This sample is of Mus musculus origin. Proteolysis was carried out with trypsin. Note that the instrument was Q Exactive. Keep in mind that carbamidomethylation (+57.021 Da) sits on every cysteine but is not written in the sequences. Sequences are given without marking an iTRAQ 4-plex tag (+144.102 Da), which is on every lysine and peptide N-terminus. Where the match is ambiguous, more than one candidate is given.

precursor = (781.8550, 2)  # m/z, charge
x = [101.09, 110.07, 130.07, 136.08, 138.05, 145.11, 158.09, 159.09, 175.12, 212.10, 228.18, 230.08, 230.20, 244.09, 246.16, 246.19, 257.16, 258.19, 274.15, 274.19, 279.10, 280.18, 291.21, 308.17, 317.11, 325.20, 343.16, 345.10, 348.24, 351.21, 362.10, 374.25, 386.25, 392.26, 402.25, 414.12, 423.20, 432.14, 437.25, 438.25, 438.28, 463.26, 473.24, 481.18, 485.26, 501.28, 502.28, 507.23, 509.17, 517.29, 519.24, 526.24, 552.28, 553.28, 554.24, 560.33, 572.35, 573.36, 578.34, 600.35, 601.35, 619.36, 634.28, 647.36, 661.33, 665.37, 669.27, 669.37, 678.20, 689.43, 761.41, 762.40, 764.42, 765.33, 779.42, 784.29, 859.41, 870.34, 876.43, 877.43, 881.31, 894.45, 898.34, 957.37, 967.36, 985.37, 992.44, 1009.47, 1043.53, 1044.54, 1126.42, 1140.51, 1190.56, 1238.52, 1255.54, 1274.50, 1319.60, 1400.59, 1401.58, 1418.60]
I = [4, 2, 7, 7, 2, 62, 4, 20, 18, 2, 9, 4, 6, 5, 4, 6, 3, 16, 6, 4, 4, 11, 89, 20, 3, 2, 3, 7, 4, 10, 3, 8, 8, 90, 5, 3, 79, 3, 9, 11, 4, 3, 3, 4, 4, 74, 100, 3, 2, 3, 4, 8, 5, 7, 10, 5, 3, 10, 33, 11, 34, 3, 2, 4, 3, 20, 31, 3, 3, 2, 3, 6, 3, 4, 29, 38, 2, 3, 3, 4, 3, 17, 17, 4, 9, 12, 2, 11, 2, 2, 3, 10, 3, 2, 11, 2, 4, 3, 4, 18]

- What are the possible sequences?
  YDMDDNSWTK, probability 99%

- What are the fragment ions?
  {"imm Y": 136.08, "intact tag": 145.11, "imm W": 159.09, "int. DN": 230.08, "y1-NH3": 274.19, "a1": 280.18, "y1": 291.21, "b1": 308.17, "int. DNS": 317.11, "int. DDN": 345.10, "int. DMD": 362.10, "y2-H2O": 374.25, "y2": 392.26, "b2": 423.20, "int. DDNS": 432.14, "a3": 526.24, "b3": 554.24, "y3-H2O": 560.33, "y3": 578.34, "y4-H2O": 647.36, "y4": 665.37, "b4": 669.27, "y5-H2O": 761.41, "y5-NH3": 762.40, "y5": 779.42, "b5": 784.29, "a6": 870.34, "y6-H2O": 876.43, "y6-H2O iso1": 877.43, "b6-NH3": 881.31, "y6": 894.45, "b6": 898.34, "a7": 957.37, "b7-H2O": 967.36, "b7": 985.37, "y7-NH3": 992.44, "y7": 1009.47, "y8": 1140.51, "y9-NH3": 1238.52, "y9": 1255.54}